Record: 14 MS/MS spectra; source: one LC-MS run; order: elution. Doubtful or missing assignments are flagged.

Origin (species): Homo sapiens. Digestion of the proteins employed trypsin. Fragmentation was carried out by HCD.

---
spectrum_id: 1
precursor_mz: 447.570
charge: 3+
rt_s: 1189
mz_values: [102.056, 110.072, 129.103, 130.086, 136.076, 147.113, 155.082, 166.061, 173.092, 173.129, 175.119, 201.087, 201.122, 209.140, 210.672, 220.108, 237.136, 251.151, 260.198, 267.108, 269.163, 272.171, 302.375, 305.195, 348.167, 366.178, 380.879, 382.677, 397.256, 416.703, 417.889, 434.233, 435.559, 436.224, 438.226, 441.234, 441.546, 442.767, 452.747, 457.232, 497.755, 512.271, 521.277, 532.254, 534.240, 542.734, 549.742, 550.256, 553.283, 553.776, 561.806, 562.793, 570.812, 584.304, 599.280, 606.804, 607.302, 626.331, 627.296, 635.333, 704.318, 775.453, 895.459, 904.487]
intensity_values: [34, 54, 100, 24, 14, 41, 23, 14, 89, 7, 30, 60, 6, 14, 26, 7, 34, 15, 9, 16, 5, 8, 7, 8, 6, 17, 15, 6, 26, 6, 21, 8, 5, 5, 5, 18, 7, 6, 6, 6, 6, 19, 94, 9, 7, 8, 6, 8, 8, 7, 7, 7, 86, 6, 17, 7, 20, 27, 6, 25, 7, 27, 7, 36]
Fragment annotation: y1 +K = 147.11, y2 +L = 260.20, y3 +H = 397.26, y6 +SYK = 775.45, y7 +E = 904.49, y7++ = 452.75, y8++ +H = 521.28, y9++ +V = 570.81, y9+++ = 380.88, y10++ +E = 635.33, b2 +AE = 201.09, y1-H2O = 129.10, y1-NH3 = 130.09, y8-H2O++ = 512.27, y9-H2O++ = 561.81, y10-H2O++ = 626.33, b9-H2O++ = 532.25, a2 = 173.09, internal VH-CO = 209.14, internal VH = 237.14, internal HL = 251.15, internal HE = 267.11, internal EVH-H2O = 348.17, internal EVH = 366.18, immonium E = 102.06, immonium H = 110.07, immonium Y = 136.08
Putative IDs:
#1 AEVHESYKHLK (confidence 0.99)
Mods: none | Calculated mass: 1339.6884 Da | Bonds covered: 8 of 10

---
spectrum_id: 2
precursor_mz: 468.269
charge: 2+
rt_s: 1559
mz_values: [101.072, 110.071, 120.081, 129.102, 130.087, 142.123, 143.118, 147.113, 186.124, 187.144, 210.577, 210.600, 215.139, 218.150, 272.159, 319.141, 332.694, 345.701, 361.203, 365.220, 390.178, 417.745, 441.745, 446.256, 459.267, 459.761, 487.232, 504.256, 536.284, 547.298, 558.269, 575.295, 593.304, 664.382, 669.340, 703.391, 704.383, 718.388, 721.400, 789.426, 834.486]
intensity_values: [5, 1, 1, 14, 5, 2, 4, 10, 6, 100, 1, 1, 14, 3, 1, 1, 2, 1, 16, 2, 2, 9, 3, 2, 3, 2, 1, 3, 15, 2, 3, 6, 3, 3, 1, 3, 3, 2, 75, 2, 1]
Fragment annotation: y1 +K = 147.11, y2 +A = 218.15, y3 +F = 365.22, y5 +GN = 536.28, y6 +K = 664.38, y6++ = 332.69, y7 +G = 721.40, y7++ = 361.20, y8 +I = 834.49, y8++ = 417.75, b2 +TI = 215.14, b3 +G = 272.16, b7 = 718.39, b8 +A = 789.43, y1-H2O = 129.10, y1-NH3 = 130.09, a2 = 187.14, precursor-H2O++ = 459.27, precursor-NH3++ = 459.76, internal GK = 186.12, internal GNF = 319.14, internal GNFA = 390.18, immonium F = 120.08
Putative IDs:
#1 TIGKGNFAK (confidence 0.99)
Mods: none | Calculated mass: 934.5236 Da | Bonds covered: 7 of 8

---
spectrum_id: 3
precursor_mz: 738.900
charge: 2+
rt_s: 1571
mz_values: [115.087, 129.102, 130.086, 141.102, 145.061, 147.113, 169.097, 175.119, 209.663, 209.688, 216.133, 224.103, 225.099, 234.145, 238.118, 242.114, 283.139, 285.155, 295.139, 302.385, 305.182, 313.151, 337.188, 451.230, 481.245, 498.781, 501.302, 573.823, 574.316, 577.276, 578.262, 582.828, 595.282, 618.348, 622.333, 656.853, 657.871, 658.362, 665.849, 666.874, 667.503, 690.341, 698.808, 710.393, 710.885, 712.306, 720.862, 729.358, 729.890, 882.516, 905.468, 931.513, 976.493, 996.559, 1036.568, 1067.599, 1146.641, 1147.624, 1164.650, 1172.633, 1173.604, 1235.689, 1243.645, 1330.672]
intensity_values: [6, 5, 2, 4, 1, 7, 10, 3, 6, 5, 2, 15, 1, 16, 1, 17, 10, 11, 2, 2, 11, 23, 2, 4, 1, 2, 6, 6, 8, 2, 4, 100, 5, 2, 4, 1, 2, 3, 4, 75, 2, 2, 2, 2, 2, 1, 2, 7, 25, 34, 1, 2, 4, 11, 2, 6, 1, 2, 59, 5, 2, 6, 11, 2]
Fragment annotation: y1 +K = 147.11, y2 +S = 234.15, y3 +A = 305.18, y5 +PV = 501.30, y9 = 882.52, y10 +N = 996.56, y10++ = 498.78, y11 +A = 1067.60, y12 +P = 1164.65, y12++ = 582.83, y13 +A = 1235.69, y13++ = 618.35, y14++ +P = 666.87, y15++ +S = 710.39, b2 +GS = 145.06, b3 +P = 242.11, b4 +A = 313.15, b6 +PA = 481.25, b7 +N = 595.28, b10 +PGR = 905.47, b11 +A = 976.49, b13 +PV = 1172.63, b14 +A = 1243.65, b14++ = 622.33, b15 +S = 1330.67, b15++ = 665.85, y1-H2O = 129.10, y1-NH3 = 130.09, y2-H2O = 216.13, y12-H2O = 1146.64, y12-NH3 = 1147.62, y12-H2O++ = 573.82, y12-NH3++ = 574.32, y14-H2O++ = 657.87, y14-NH3++ = 658.36, b3-H2O = 224.10, b4-H2O = 295.14, b7-H2O = 577.28, b7-NH3 = 578.26, a4 = 285.16, precursor-H2O++ = 729.89, internal PA-CO = 141.10, internal PA = 169.10, internal PAN = 283.14, internal PAPA = 337.19, internal PAPAN = 451.23
Putative IDs:
#1 GSPAPANPGRAPVASK (confidence 0.99)
Mods: none | Calculated mass: 1475.7845 Da | Bonds covered: 12 of 15

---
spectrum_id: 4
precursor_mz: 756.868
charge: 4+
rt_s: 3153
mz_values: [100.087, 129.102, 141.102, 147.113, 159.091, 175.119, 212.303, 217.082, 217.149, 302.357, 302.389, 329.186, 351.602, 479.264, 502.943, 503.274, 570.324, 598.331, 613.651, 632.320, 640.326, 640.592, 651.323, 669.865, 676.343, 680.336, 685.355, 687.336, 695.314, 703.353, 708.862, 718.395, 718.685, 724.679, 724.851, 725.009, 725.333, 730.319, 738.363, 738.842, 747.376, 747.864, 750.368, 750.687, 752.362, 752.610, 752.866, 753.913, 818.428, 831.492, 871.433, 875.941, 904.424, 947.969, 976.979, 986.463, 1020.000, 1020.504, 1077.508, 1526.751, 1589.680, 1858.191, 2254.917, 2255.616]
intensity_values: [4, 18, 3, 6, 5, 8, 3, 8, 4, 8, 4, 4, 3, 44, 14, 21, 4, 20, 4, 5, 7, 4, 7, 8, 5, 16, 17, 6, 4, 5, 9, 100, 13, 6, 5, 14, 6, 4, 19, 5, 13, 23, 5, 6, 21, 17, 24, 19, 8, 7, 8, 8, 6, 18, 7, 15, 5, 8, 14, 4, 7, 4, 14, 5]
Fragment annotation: y1 +R = 175.12, y6 = 676.34, y12++ = 669.87, y13++ +P = 718.40, y13+++ = 479.26, y14++ +A = 753.91, y14+++ = 502.94, y15++ +E = 818.43, y16++ +D = 875.94, y18++ +GS = 947.97, y18+++ = 632.32, y19+++ +G = 651.32, y20++ +S = 1020.00, y20+++ = 680.34, y21++ +D = 1077.51, y21+++ = 718.69, b5 = 598.33, b6 +S = 685.36, b7 +W = 871.43, b8 +D = 986.46, b13++ = 695.31, b15 +EA = 1589.68, precursor-H2O++++ = 752.36, precursor-NH3++++ = 752.61, immonium W = 159.09, y14+++ isotope = 503.27, precursor-NH3++++ isotope = 752.87, y20++ isotope = 1020.50
Putative IDs:
#1 (ac)-RQATVSWDSGGSDEAPPKPSRPGYPSPR (confidence 0.90)
Mods: acetylation on the N-terminus | Calculated mass: 3023.4486 Da | Bonds covered: 13 of 27

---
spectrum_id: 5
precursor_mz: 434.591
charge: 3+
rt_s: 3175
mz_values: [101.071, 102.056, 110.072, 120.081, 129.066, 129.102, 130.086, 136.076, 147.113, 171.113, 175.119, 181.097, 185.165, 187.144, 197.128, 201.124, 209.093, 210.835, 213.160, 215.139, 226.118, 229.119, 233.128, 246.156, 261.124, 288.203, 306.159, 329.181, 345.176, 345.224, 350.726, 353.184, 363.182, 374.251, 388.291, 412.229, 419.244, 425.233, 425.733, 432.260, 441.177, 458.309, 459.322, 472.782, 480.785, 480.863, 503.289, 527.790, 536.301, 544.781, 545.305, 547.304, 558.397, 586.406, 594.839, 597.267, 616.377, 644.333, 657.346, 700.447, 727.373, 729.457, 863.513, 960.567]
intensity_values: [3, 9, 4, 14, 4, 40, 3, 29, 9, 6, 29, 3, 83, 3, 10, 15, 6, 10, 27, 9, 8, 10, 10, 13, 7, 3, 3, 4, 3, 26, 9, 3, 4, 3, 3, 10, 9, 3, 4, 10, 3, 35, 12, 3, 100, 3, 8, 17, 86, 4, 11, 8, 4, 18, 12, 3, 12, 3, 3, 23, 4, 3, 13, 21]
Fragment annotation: y1 +R = 175.12, y2 +A = 246.16, y3 +V = 345.22, y4 +I = 458.31, y5 +K = 586.41, y6 +N = 700.45, y6++ = 350.73, y7 +Y = 863.51, y7++ = 432.26, y8 +P = 960.57, y8++ = 480.79, y9++ +E = 545.31, y10++ +V = 594.84, b2 +IV = 213.16, y9-H2O++ = 536.30, a2 = 185.17, internal VA = 171.11, internal VE-CO = 201.12, internal VE = 229.12, internal PY-CO = 233.13, internal PY = 261.12, immonium E = 102.06, immonium Y = 136.08
Putative IDs:
#1 IVEPYNKIVAR (confidence 0.99)
Mods: none | Calculated mass: 1300.7503 Da | Bonds covered: 10 of 10

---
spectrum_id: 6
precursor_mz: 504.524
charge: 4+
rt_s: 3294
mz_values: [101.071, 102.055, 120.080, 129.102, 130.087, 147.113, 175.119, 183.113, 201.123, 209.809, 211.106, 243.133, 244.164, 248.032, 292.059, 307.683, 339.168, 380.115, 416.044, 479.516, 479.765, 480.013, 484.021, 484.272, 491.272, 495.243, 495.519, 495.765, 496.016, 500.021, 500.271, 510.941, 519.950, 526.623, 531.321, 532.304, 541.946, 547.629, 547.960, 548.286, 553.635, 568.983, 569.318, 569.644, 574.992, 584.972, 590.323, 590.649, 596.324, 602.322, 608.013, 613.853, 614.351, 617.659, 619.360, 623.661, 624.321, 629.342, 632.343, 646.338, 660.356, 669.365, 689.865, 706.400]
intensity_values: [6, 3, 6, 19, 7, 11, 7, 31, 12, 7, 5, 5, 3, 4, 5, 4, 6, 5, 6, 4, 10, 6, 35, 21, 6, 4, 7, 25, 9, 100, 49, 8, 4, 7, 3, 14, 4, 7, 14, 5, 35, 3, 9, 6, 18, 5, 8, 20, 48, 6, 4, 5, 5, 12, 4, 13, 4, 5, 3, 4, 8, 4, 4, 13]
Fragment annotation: y1 +K = 147.11, y4 +LRD = 531.32, y12+++ = 519.95, y13+++ +T = 553.64, y14+++ +Q = 596.32, y15+++ +V = 629.34, b11++ = 669.37, b15+++ = 623.66, y1-H2O = 129.10, y1-NH3 = 130.09, y5-H2O = 660.36, b2-H2O = 211.11, b3-H2O = 339.17, a1 = 102.06, a2 = 201.12, precursor-H2O++++ = 500.02, precursor-NH3++++ = 500.27, immonium Q = 101.07
Putative IDs:
#1 EVQTLRDRLPEM(ox)LRDK (confidence 0.90)
Mods: oxidation on M12 | Calculated mass: 2014.0630 Da | Bonds covered: 7 of 15

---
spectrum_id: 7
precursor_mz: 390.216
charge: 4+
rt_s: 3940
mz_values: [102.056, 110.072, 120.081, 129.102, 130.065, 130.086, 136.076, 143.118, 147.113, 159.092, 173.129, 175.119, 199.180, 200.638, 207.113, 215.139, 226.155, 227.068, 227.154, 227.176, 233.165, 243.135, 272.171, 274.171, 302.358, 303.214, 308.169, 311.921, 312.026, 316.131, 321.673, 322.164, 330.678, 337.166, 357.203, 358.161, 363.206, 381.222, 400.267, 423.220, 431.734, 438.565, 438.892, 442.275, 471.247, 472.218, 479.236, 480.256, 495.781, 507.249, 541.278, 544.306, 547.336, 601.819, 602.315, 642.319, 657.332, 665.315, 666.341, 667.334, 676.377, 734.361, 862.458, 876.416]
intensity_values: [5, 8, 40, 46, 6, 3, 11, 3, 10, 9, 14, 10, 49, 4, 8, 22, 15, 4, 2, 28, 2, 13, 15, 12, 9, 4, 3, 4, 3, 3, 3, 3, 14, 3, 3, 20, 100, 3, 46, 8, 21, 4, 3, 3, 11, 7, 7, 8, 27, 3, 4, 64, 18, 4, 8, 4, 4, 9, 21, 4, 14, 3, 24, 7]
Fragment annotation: y1 +K = 147.11, y2 +R = 303.21, y3 +P = 400.27, y3++ = 200.64, y4 +F = 547.34, y4++ = 274.17, y5 +E = 676.38, y6 +W = 862.46, y6++ = 431.73, y7++ +K = 495.78, y8++ +P = 544.31, y8+++ = 363.21, y9++ +D = 601.82, y10++ +E = 666.34, b2 +IL = 227.18, b4 +ED = 471.25, y1-H2O = 129.10, y1-NH3 = 130.09, y6-NH3++ = 423.22, y10-H2O++ = 657.33, a2 = 199.18, internal LE-CO = 215.14, internal PK = 226.16, internal LE = 243.14, internal WE = 316.13, internal LED = 358.16, internal PKWE = 541.28, immonium E = 102.06, immonium F = 120.08, immonium W = 159.09
Putative IDs:
#1 ILEDPKWEFPRK (confidence 0.99)
Mods: none | Calculated mass: 1556.8351 Da | Bonds covered: 10 of 11

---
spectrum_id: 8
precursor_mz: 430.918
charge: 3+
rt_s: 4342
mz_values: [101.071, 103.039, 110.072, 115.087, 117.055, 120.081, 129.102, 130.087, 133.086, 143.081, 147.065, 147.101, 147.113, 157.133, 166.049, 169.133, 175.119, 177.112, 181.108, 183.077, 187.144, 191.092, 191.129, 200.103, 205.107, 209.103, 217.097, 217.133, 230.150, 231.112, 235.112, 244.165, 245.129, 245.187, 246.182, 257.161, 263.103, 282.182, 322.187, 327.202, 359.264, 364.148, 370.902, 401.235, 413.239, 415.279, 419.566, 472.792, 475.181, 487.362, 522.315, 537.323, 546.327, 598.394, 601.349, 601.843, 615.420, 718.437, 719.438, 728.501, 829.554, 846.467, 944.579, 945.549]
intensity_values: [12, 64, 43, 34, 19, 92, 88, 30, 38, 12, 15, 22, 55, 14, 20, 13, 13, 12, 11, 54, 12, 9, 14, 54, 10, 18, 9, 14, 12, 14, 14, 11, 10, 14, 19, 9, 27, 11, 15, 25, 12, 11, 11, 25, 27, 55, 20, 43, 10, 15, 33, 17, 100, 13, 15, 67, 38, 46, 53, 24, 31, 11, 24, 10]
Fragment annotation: y1 +K = 147.11, y2 +V = 246.18, y3 +L = 359.26, y4 +K = 487.36, y5 +Q = 615.42, y6 +L = 728.50, y7 +T = 829.55, y7++ = 415.28, y8 +D = 944.58, y8++ = 472.79, y9++ +F = 546.33, b2 +AQ = 200.10, y1-H2O = 129.10, y1-NH3 = 130.09, y5-NH3 = 598.39, y9-H2O++ = 537.32, y10-H2O++ = 601.35, y10-NH3++ = 601.84, b2-NH3 = 183.08, internal QK = 257.16, internal FD = 263.10, internal FDT = 364.15, immonium Q = 101.07, immonium F = 120.08
Putative IDs:
#1 AQFDTLQKLVK (confidence 0.99)
Mods: none | Calculated mass: 1289.7343 Da | Bonds covered: 9 of 10

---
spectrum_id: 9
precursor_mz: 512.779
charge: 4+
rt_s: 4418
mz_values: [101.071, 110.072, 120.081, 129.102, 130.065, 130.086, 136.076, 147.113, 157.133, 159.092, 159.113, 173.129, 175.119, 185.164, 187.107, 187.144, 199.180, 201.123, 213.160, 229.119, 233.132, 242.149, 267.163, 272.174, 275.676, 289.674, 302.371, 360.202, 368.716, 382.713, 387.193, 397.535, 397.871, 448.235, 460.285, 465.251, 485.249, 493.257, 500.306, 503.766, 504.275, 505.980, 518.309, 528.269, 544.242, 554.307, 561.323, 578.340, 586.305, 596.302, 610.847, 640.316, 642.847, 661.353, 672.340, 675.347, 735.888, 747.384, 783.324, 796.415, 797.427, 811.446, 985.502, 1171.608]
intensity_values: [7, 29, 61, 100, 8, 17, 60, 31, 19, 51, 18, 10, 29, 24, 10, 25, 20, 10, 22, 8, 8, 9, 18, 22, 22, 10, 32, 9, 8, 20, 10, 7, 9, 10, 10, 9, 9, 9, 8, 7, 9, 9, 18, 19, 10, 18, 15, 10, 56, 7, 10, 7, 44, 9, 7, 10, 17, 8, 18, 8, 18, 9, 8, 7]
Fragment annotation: y1 +K = 147.11, y4 +YSM(ox) = 544.24, y5 +K = 672.34, y8 +EAL = 985.50, y8++ = 493.26, y10 +SV = 1171.61, y10++ = 586.31, y11++ +L = 642.85, y12++ +W = 735.89, b4++ = 233.13, b5 +L = 578.34, b5++ = 289.67, b6++ +W = 382.71, y1-H2O = 129.10, y1-NH3 = 130.09, y10-CH4SO++ = 554.31, y11-CH4SO++ = 610.85, immonium Q = 101.07, immonium H = 110.07, immonium Y = 136.08, immonium W = 159.09
Putative IDs:
#1 KAHQLWLSVEALKYSM(ox)K (confidence 0.99)
Mods: oxidation on M16 | Calculated mass: 2047.0925 Da | Bonds covered: 8 of 16

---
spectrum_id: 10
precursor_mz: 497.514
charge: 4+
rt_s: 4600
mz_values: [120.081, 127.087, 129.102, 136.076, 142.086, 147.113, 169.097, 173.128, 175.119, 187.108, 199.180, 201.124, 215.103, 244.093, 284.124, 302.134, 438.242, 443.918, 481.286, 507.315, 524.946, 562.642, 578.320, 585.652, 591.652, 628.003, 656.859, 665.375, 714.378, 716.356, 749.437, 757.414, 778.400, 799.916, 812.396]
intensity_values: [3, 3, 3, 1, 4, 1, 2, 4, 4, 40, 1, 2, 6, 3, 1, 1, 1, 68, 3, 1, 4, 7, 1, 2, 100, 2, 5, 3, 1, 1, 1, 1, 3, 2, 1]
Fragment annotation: y1 +R = 175.12, y7++ = 481.29, y10++ +PRD = 665.38, y10+++ = 443.92, y12+++ +QD = 524.95, y13+++ +L = 562.64, y14+++ +S = 591.65, b2 +DV = 215.10, b3 +S = 302.13, y10-NH3++ = 656.86, y11-NH3++ = 714.38, y12-NH3++ = 778.40, b3-H2O = 284.12, a2 = 187.11, internal SL-CO = 173.13, internal SL = 201.12, internal QD = 244.09, immonium F = 120.08
Putative IDs:
#1 DVSLQDPRDRFELLQR (confidence 0.90)
Mods: none | Calculated mass: 1986.0283 Da | Bonds covered: 6 of 15

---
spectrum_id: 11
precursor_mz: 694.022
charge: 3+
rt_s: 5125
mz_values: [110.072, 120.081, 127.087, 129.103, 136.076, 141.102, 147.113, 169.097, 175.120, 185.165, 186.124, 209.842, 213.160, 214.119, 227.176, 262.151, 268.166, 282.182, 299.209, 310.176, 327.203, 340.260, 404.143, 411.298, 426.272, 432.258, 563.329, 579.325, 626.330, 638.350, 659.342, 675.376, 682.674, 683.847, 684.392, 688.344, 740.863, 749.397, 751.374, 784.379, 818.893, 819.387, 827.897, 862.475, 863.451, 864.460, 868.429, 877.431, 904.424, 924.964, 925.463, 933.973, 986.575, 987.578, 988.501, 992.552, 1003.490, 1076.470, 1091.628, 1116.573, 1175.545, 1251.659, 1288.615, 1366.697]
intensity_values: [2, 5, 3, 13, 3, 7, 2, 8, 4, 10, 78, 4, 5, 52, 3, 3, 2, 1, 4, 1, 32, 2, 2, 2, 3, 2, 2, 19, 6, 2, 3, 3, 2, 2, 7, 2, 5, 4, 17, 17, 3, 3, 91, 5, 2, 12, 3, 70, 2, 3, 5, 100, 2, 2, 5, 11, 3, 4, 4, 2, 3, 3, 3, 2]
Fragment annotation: y1 +R = 175.12, y2 +S = 262.15, y4 +GL = 432.26, y5 +F = 579.33, y7 +GD = 751.37, y8 +L = 864.46, y9 +K = 992.55, y10 +V = 1091.63, y11 +C(cam) = 1251.66, y11++ = 626.33, y12++ +D = 683.85, y13++ +N = 740.86, y14++ +S = 784.38, y15++ +S = 827.90, y16++ +V = 877.43, y17++ +L = 933.97, b2 +NV = 214.12, b3 +L = 327.20, b4 +V = 426.27, y15-H2O++ = 818.89, y15-NH3++ = 819.39, y16-H2O++ = 868.43, y17-H2O++ = 924.96, y17-NH3++ = 925.46, b3-NH3 = 310.18, a2 = 186.12, a3 = 299.21, precursor-NH3+++ = 688.34, internal VL-CO = 185.17, internal VL = 213.16, internal SSND = 404.14, immonium F = 120.08
Putative IDs:
#1 NVLVSSNDC(cam)VKLGDFGLSR (confidence 0.99)
Mods: carbamidomethylation on C9 | Calculated mass: 2079.0419 Da | Bonds covered: 15 of 18

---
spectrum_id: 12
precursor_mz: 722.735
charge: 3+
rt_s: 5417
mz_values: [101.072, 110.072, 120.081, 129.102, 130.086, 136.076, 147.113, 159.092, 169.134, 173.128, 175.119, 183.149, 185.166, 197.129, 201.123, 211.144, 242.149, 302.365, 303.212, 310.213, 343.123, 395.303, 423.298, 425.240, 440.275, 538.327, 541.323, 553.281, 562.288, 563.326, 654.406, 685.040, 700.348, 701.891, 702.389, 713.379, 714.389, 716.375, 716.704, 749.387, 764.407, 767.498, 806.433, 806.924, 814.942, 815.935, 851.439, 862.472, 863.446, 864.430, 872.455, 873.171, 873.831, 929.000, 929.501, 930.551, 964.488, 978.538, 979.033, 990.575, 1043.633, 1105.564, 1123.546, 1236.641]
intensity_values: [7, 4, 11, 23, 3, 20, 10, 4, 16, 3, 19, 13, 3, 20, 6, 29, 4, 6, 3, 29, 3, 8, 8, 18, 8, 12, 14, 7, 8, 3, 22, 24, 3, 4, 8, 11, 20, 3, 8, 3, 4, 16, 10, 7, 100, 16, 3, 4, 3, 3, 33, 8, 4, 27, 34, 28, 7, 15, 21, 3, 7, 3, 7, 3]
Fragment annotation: y1 +R = 175.12, y2 +K = 303.21, y3 +H = 440.28, y4 +T = 541.32, y5 +L = 654.41, y6 +I = 767.50, y7 +Y = 930.55, y8 +L = 1043.63, y12++ = 701.89, y14++ +PE = 814.94, y15++ +D = 872.46, y16++ +I = 929.00, y17++ +V = 978.54, y18+++ +P = 685.04, b2 +LP = 211.14, b3 +V = 310.21, b4 +I = 423.30, b5 +D = 538.33, b7 +PE = 764.41, b8 +S = 851.44, b11 +GNT = 1123.55, b12 +L = 1236.64, y14-NH3++ = 806.43, y15-H2O++ = 863.45, b11-H2O = 1105.56, a2 = 183.15, a4 = 395.30, internal PV-CO = 169.13, internal PV = 197.13, internal PVID = 425.24, immonium H = 110.07, immonium Y = 136.08, y16++ isotope = 929.50, y17++ isotope = 979.03
Putative IDs:
#1 LPVIDPESGNTLYILTHKR (confidence 0.98)
Mods: none | Calculated mass: 2165.1845 Da | Bonds covered: 15 of 18

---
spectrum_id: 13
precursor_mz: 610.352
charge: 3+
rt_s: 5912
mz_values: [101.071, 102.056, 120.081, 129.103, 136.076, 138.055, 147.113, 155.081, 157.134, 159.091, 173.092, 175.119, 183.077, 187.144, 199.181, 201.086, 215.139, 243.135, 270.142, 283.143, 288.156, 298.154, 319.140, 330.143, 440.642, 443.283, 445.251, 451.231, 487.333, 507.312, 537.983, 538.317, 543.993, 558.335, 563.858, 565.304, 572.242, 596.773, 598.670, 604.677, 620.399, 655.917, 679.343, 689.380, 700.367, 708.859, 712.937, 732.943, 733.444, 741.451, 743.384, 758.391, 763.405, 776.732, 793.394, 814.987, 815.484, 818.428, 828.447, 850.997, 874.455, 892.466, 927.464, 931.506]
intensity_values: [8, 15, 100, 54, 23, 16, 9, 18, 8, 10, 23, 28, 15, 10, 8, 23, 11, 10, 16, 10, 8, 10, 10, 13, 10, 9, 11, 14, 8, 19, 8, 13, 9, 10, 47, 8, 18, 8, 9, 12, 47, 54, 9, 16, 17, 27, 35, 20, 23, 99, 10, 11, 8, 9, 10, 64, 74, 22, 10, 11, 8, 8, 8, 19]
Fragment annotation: y1 +R = 175.12, y4 +ALK = 487.33, y7++ +RLE = 443.28, y8++ +Q = 507.31, y9++ +L = 563.86, y10++ +L = 620.40, y11++ +A = 655.92, y12++ +N = 712.94, y13++ +G = 741.45, y14++ +F = 814.99, b2 +EA = 201.09, y13-NH3++ = 732.94, b2-H2O = 183.08, b3-H2O = 330.14, b6-H2O = 572.24, b9-NH3 = 927.46, a1 = 102.06, a2 = 173.09, precursor-NH3+++ = 604.68, internal LE-CO = 215.14, internal LE = 243.14, internal FGN = 319.14, immonium Q = 101.07, immonium F = 120.08, y13-NH3++ isotope = 733.44, y14++ isotope = 815.48
Putative IDs:
#1 EAFGNALLQRLEALKR (confidence 0.99)
Mods: none | Calculated mass: 1828.0319 Da | Bonds covered: 10 of 15

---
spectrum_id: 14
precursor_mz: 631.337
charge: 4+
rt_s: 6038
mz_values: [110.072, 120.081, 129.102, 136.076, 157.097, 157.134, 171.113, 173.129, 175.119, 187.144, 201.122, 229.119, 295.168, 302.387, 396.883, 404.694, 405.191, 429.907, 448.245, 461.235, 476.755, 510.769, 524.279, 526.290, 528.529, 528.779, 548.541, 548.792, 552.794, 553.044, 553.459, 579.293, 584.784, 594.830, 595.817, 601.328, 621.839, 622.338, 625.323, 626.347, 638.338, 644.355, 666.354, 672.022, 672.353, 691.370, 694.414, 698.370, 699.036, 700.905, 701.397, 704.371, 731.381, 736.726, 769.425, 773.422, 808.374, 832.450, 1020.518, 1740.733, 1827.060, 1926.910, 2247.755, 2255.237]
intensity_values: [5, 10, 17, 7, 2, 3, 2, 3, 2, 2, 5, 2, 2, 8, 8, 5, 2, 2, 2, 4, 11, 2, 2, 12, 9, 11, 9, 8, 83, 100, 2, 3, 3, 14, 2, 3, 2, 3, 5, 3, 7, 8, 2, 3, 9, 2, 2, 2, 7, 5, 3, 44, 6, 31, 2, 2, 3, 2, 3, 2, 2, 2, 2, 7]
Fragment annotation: y1 +R = 175.12, y9++ = 448.25, y10++ +G = 476.76, y11++ +V = 526.29, y12++ +H = 594.83, y12+++ = 396.88, y13++ +V = 644.36, y13+++ = 429.91, y14++ +L = 700.91, y15++ +H = 769.43, y19+++ = 672.35, b14+++ = 524.28, immonium H = 110.07, immonium F = 120.08
Putative IDs:
#1 LISPPTN(deam)FNHLVHVGPANGRPGAR (confidence 0.45)
#2 LISPPTNFN(deam)HLVHVGPANGRPGAR (confidence 0.40)
Same sequence; the site is what is uncertain.